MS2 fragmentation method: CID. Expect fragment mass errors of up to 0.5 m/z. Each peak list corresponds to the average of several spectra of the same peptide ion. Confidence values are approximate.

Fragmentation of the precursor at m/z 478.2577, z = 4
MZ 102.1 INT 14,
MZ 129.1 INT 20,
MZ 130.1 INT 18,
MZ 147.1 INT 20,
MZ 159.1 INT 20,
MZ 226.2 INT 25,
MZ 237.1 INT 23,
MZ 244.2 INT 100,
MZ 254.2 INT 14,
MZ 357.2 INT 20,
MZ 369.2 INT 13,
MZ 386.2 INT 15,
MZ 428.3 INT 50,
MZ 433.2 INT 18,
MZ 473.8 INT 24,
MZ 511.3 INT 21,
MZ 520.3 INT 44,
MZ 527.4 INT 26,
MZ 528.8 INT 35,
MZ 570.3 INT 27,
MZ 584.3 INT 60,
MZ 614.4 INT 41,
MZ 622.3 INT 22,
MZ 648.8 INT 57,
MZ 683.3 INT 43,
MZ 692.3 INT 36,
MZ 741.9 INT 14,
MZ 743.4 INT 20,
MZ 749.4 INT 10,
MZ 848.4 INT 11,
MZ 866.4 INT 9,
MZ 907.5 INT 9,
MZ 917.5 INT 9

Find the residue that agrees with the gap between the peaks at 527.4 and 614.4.
Measured gap 87.0 versus residue mass 87.0: a match to serine (S).

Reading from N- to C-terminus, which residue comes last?
That is lysine (K).

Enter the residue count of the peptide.
The peptide has 18 residues.

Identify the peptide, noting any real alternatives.
ASARPRPESSQESVALPK
Reliability: secure

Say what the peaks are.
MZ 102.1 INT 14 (n/a),
MZ 129.1 INT 20 (y1-H2O),
MZ 130.1 INT 18 (n/a),
MZ 147.1 INT 20 (y1),
MZ 159.1 INT 20 (b2),
MZ 226.2 INT 25 (y2-H2O),
MZ 237.1 INT 23 (n/a),
MZ 244.2 INT 100 (y2),
MZ 254.2 INT 14 (n/a),
MZ 357.2 INT 20 (y3),
MZ 369.2 INT 13 (b4-NH3 or b7 2+),
MZ 386.2 INT 15 (b4),
MZ 428.3 INT 50 (y4),
MZ 433.2 INT 18 (b8 2+ or b12 3+),
MZ 473.8 INT 24 (precursor-H2O 4+),
MZ 511.3 INT 21 (b10-H2O 2+),
MZ 520.3 INT 44 (b10 2+),
MZ 527.4 INT 26 (y5),
MZ 528.8 INT 35 (n/a),
MZ 570.3 INT 27 (n/a),
MZ 584.3 INT 60 (b11 2+),
MZ 614.4 INT 41 (y6),
MZ 622.3 INT 22 (b6-NH3),
MZ 648.8 INT 57 (b12 2+),
MZ 683.3 INT 43 (b13-H2O 2+),
MZ 692.3 INT 36 (b13 2+),
MZ 741.9 INT 14 (b14 2+),
MZ 743.4 INT 20 (y7),
MZ 749.4 INT 10 (n/a),
MZ 848.4 INT 11 (b8-NH3),
MZ 866.4 INT 9 (n/a),
MZ 907.5 INT 9 (n/a),
MZ 917.5 INT 9 (n/a)